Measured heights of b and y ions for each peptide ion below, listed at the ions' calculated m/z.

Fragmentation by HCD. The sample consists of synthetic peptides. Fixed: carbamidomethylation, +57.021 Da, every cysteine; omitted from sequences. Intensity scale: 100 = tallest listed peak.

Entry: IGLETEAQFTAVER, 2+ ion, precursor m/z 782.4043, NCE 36
171.113[49] <b2>
175.119[52] <y1>
284.197[20] <b3>
304.162[18] <y2>
403.230[12] <y3>
413.239[6] <b4>
474.267[20] <y4>
575.315[36] <y5>
722.383[59] <y6>
850.442[47] <y7>
921.479[100] <y8>
1050.521[56] <y9>
1151.569[91] <y10>
1280.612[40] <y11>
1393.696[4] <y12>
1450.717[18] <y13>

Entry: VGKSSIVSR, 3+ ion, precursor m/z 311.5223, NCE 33
157.097[5] <b2>
175.119[93] <y1>
262.151[75] <y2>
361.219[89] <y3>
459.256[12] <b5>
474.303[12] <y4>
561.336[27] <y5>
648.367[100] <y6>

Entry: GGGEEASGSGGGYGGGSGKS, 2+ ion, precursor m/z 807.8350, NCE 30
172.072[10] <b3>
291.166[12] <y3>
301.114[23] <b4>
378.198[6] <y4>
430.157[18] <b5>
435.220[10] <y5>
492.241[15] <y6>
501.194[19] <b6>
549.263[34] <y7>
588.226[14] <b7>
645.247[8] <b8>
712.326[13] <y8>
769.348[13] <y9>
826.369[18] <y10>
883.390[43] <y11>
970.422[40] <y12>
1027.444[91] <y13>
1114.476[100] <y14>
1185.513[62] <y15>
1314.556[24] <y16>

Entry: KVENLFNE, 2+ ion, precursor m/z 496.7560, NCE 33
148.060[55] <y1>
228.171[17] <b2>
262.103[45] <y2>
357.213[12] <b3>
409.172[3] <y3>
423.229[5] <b7++>
471.256[31] <b4>
584.340[100] <b5>
731.409[24] <b6>
845.452[8] <b7>

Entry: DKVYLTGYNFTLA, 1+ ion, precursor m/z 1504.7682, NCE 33
203.139[9] <y2>
244.129[82] <b2>
343.198[100] <b3>
506.261[96] <b4>
619.345[91] <b5>
720.393[75] <b6>
777.414[50] <b7>
886.430[13] <y8>
940.477[84] <b8>
1054.520[31] <b9>
1201.589[25] <b10>